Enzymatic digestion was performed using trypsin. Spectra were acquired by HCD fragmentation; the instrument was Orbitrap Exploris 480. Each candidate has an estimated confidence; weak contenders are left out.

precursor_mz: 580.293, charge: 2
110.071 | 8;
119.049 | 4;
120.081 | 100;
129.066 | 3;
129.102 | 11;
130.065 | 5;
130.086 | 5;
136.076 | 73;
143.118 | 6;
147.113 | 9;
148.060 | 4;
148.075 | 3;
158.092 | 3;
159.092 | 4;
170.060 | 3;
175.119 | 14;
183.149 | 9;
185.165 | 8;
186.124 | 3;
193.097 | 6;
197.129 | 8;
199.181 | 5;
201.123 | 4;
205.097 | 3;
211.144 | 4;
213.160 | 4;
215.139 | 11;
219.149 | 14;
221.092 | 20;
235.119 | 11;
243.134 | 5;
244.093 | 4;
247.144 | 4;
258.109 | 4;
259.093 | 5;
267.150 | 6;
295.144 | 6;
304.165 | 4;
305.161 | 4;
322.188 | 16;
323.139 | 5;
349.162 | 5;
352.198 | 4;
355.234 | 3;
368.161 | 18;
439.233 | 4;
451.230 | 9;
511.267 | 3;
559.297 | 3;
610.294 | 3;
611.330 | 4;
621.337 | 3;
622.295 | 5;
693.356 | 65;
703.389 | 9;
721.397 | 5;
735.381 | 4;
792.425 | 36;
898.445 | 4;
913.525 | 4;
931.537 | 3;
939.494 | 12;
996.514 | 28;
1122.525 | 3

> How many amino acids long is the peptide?
Number of residues: 9.

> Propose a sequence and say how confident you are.
1) YGFVIEEFR, probability 0.99

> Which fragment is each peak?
{"120.08": "imm(F)", "136.08": "imm(Y)", "158.09": "y1-NH3", "175.12": "y1", "185.17": "internal VI-CO", "193.10": "a2", "205.10": "internal GF", "213.16": "internal VI", "215.14": "internal IE-CO", "219.15": "internal FV-CO", "221.09": "b2", "243.13": "internal IE", "247.14": "internal FV", "259.09": "internal EE", "304.17": "internal GFV", "305.16": "y2-NH3", "322.19": "y2", "368.16": "b3", "451.23": "y3", "693.36": "y5", "792.43": "y6", "939.49": "y7", "996.51": "y8"}

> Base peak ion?
m/z 120.081: imm(F), the immonium ion of phenylalanine.

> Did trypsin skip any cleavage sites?
No.